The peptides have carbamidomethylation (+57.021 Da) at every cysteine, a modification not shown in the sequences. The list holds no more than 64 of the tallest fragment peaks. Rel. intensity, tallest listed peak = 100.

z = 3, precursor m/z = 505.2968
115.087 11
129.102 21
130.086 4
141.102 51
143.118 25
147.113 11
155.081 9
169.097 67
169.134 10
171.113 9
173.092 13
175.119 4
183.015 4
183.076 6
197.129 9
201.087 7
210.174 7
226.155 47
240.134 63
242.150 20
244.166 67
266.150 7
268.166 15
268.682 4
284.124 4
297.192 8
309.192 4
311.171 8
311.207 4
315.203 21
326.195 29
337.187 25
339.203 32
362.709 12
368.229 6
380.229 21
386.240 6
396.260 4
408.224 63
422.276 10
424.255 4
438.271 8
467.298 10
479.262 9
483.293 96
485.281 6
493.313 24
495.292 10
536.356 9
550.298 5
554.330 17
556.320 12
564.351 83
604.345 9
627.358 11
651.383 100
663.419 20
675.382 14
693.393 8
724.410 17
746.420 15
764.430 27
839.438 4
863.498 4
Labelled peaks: 129.10 = y1-18 | 130.09 = y1-17 | 141.10 = internal-AP-28 | 143.12 = internal-VA-28 | 147.11 = y1 | 169.10 = internal-AP | 169.13 = internal-PV-28 | 171.11 = internal-VA | 173.09 = a2 | 183.08 = b2-18 | 197.13 = internal-PV | 201.09 = b2 | 226.16 = y2-18 | 240.13 = internal-APA | 242.15 = y5^2+ | 244.17 = y2 | 266.15 = internal-PAP | 268.17 = internal-PVA | 297.19 = y3-18 | 311.17 = internal-APAA | 315.20 = y3 | 326.20 = y7^2+ | 337.19 = internal-PAPA | 339.20 = internal-PVAA | 368.23 = y4-18 | 386.24 = y4 | 396.26 = internal-KPVA | 408.22 = b4-18 | 422.28 = internal-PKPV | 438.27 = internal-PVAAV | 483.29 = y5 | 493.31 = internal-PKPVA | 554.33 = y6 | 564.35 = internal-PKPVAA | 604.35 = b6-18 | 651.38 = y7 | 675.38 = b7-18 | 693.39 = b7 | 746.42 = b8-18 | 764.43 = b8 | 863.50 = b9
Best candidate: EAPKPVAAVPAPAAPK
Confidence in the match: very strong, 99%
Mods: none
Chemical formula: C70H116N18O19
Calculated monoisotopic mass: 1512.8664 Da
Precursor error: +1.4 ppm
Bond coverage: 10 of 15
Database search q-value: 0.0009
Protein's organism: Macrostomum lignano
Measured neutral mass: 1512.869 Da
Residues whose order the peaks leave open: E1-A2, P3-A7

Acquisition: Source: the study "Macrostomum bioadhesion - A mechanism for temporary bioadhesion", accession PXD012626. Sampled organism(s): Macrostomum lignano. Sample details: strain: DV1. Digestion enzyme: trypsin. Note that the data were acquired on Q Exactive with HCD fragmentation.